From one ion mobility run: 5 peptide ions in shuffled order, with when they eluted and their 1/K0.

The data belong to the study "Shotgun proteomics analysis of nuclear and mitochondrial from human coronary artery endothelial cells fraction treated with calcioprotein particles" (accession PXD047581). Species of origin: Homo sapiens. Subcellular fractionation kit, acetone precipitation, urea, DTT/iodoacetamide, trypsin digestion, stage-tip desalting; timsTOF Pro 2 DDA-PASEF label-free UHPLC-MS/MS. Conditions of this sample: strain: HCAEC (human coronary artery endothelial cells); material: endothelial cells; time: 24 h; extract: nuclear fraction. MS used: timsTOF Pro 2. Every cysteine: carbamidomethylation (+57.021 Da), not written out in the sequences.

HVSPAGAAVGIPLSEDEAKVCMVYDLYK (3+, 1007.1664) RT 42.8 min; 1/K0 = 1.098
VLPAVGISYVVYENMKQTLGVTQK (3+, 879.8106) RT 51.1 min; 1/K0 = 1.109
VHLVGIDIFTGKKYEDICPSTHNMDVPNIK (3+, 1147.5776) RT 39.3 min; 1/K0 = 1.190
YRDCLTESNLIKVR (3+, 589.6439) RT 20.9 min; 1/K0 = 0.890
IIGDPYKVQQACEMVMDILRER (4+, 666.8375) RT 49.0 min; 1/K0 = 0.937